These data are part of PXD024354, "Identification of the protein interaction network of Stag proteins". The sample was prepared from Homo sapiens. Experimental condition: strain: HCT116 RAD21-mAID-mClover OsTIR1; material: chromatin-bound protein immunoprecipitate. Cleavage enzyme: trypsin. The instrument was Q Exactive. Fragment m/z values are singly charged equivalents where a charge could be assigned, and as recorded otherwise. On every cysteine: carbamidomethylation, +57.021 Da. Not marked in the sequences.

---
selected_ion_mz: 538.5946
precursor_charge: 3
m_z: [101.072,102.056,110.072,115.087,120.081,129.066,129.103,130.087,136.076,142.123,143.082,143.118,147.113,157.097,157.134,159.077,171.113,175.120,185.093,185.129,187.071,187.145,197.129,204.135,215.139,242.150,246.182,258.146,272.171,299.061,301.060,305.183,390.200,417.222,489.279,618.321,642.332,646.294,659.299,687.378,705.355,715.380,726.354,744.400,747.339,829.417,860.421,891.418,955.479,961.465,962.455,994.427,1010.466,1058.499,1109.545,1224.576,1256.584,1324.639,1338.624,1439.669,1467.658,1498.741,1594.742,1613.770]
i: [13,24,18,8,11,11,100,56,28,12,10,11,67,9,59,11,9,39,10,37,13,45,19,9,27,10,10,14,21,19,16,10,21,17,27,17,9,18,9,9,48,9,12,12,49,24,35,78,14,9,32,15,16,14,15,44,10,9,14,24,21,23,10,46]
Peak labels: [(147.113, "y(1)"), (390.200, "y(4)"), (659.299, "y(7)"), (1498.741, "y(14)"), (955.479, "b(8)"), (1109.545, "b(10)"), (1224.576, "b(11)"), (1338.624, "b(13)"), (1467.658, "b(14)"), (129.103, "y(1)-H2O"), (130.087, "y(1)-NH3"), (258.146, "y(2)-H2O"), (1324.639, "y(13)-H2O"), (1439.669, "a(14)"), (1613.770, "parent"), (102.056, "immonium E"), (120.081, "immonium F")]
Ranking:
#1 DRGPFRPEPGDGGEK [very likely]
Monoisotopic mass: 1612.7594 Da; Backbone bonds with an ion: 6 of 14; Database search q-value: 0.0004; Protein's organism: Homo sapiens; Stretches of unproven order: R2-E8, P9-G10